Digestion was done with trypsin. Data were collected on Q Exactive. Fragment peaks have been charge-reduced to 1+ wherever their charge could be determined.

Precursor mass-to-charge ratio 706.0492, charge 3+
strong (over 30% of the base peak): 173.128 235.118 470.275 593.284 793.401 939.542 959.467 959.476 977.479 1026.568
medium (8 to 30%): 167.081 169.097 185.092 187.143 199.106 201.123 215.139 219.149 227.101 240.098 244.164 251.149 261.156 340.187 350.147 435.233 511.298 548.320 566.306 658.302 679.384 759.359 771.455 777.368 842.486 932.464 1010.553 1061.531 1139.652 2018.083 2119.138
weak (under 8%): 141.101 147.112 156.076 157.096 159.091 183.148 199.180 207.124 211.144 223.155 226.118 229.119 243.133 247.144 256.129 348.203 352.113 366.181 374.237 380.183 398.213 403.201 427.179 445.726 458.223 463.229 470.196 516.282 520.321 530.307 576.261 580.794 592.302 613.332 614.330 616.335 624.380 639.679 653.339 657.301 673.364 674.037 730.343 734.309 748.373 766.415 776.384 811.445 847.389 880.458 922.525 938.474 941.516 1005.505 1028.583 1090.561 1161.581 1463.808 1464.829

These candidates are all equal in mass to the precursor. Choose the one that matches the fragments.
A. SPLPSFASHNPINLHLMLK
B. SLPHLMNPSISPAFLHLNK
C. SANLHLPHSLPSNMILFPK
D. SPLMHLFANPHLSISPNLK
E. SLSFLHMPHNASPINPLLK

Candidate B.

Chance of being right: 99%
Marked peaks:
141.101,int. PA-CO
147.112,y1+
157.096,int. PS-CO
167.081,int. PS-H2O
169.097,int. PA
173.128,a2+
183.148,int. LP-CO
185.092,int. PS
201.123,b2+
207.124,int. PH-CO
211.144,int. LP
223.155,int. HL-CO
235.118,int. PH
251.149,int. HL
256.129,int. SPA
261.156,y2+
340.187,b6++
348.203,int. LPH
374.237,y3+
435.233,b4+
445.726,b8++
470.275,y8++
511.298,y4+
520.321,a5+
530.307,b5-H2O+
548.320,b5+
566.306,int. PAFLH
580.794,b11-NH3++
593.284,int. PHLMN
624.380,y5+
771.455,y6+
776.384,b7-NH3+
793.401,b7+
842.486,y7+
922.525,y8-NH3+
939.542,y8+
959.476,b9-H2O+
977.479,b9+
1026.568,y9+
1090.561,b10+
1139.652,y10+